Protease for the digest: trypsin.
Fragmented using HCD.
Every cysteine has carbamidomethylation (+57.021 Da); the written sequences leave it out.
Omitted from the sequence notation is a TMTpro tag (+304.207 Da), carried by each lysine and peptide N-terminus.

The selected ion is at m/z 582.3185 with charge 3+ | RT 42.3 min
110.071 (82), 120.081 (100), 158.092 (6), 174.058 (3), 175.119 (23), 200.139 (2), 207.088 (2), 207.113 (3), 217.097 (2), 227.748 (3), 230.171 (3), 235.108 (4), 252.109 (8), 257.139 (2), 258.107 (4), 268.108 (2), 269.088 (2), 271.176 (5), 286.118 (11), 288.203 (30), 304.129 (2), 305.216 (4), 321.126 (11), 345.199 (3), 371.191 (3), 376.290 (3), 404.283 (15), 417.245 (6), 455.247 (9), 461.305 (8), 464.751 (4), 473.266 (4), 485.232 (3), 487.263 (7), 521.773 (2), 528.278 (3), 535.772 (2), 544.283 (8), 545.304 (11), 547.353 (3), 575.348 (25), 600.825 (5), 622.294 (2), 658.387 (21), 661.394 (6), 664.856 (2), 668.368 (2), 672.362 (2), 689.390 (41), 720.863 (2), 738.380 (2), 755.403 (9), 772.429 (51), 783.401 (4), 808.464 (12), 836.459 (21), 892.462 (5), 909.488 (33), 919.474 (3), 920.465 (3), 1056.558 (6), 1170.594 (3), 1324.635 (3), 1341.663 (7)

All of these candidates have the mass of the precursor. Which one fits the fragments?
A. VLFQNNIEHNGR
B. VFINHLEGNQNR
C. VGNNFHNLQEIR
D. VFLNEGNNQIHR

VGNNFHNLQEIR, labeled C.

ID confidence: 99%
Peaks accounted for:
ion	m/z
imm H	110.071
imm F	120.081
y1-NH3	158.092
y1	175.119
int. HN	252.109
int. QE	258.107
y2-NH3	271.176
y2	288.203
intact tag	305.216
int. LQE	371.191
a1	376.290
b1	404.283
y3	417.245
y7²⁺	455.247
b2	461.305
int. NLQE	485.232
b6²⁺	487.263
y4-NH3	528.278
b7-NH3²⁺	535.772
b7²⁺	544.283
y4	545.304
a3	547.353
b3	575.348
b8²⁺	600.825
y5	658.387
a4	661.394
b9²⁺	664.856
b4-NH3	672.362
b4	689.390
b10-NH3²⁺	720.863
y6-NH3	755.403
y6	772.429
a5	808.464
b5	836.459
y7-NH3	892.462
y7	909.488
y8	1056.558
y9	1170.594
y11-NH3	1324.635
y11	1341.663